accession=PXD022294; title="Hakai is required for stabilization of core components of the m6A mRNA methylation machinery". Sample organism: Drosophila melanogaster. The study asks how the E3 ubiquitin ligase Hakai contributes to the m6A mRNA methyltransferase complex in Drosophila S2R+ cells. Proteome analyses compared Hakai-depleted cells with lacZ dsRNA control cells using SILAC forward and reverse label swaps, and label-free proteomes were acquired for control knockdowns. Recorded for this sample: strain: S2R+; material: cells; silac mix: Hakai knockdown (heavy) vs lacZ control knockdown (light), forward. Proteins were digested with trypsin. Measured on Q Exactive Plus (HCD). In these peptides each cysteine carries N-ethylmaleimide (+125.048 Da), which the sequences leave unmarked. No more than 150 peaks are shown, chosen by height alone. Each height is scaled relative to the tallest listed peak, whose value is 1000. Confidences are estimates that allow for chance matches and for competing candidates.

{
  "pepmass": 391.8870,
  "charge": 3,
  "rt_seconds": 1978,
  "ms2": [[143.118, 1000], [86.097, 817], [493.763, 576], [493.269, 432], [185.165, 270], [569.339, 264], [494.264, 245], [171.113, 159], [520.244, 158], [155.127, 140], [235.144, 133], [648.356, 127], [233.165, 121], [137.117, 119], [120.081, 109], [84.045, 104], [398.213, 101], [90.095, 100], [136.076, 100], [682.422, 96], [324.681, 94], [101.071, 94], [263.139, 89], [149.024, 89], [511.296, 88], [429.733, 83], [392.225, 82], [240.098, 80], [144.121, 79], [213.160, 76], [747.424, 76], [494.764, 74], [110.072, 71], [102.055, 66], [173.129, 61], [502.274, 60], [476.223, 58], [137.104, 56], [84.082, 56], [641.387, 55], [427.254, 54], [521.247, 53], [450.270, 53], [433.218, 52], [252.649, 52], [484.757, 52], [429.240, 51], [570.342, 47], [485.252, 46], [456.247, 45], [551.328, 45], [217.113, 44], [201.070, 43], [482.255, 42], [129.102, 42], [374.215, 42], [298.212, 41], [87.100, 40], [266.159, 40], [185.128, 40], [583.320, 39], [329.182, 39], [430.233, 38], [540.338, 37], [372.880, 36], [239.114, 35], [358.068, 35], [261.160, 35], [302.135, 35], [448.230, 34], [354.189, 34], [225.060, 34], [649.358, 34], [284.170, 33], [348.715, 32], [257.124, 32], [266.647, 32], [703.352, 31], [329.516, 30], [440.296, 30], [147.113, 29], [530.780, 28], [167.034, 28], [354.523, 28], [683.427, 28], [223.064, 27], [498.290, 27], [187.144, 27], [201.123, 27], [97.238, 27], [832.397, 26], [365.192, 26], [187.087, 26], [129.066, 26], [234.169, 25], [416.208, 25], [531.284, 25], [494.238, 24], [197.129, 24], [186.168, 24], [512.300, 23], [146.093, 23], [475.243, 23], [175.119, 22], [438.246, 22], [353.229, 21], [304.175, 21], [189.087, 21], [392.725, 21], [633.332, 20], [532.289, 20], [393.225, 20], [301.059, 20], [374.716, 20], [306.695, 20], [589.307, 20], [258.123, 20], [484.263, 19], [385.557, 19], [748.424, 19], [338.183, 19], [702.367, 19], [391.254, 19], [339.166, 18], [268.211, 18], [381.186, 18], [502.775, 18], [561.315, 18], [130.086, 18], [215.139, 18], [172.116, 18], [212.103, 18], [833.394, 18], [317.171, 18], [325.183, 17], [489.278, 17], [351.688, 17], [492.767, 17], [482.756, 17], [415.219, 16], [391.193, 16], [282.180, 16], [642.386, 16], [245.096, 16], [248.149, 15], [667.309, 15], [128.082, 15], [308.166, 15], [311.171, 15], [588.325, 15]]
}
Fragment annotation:
y1 +K[+8.0142]: 155.127
y2 +E: 284.170
y3 +N: 398.213
y4 +I: 511.296
y5 +H: 648.356
y5++: 324.681
y6 +V: 747.424
y6++: 374.215
y7++ +Q: 438.246
y8++ +Q: 502.274
y9+++ +L: 372.880
b2 +GL: 171.113
y1-H2O: 137.117
y2-H2O: 266.159
y3-NH3: 381.186
y7-H2O++: 429.240
y7-NH3++: 429.733
y8-H2O++: 493.269
y8-NH3++: 493.763
a2: 143.118
internal QQ: 257.124
internal QVH: 365.192
internal HINE: 494.238
E-H2O immonium: 84.045
L/I immonium: 86.097
Q immonium: 101.071
E immonium: 102.055
H immonium: 110.072
L/I immonium iso1: 87.100
a2 iso1: 144.121
b2 iso1: 172.116
y5++ iso1: 325.183
y6++ iso1: 374.716
y7-NH3++ iso1: 430.233
y8-NH3++ iso1: 494.264
y8-NH3++ iso2: 494.764
y8++ iso1: 502.775
y4 iso1: 512.300
y5 iso1: 649.358
y6 iso1: 748.424
Peptide: GLQQVHINEK[+8.0142]
ID confidence: almost certain
Molecular formula: C44[13C]6H84N14[15N]2O16; Precursor mass error: -0.1 ppm; Share of listed intensity explained: 53%; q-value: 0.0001; Protein: Puff-specific protein Bx42 (Bx42, P39736); Residues: 277-286; Protein's organism: Drosophila melanogaster; Measured neutral mass: 1172.639 Da; Residues the ladder does not order: none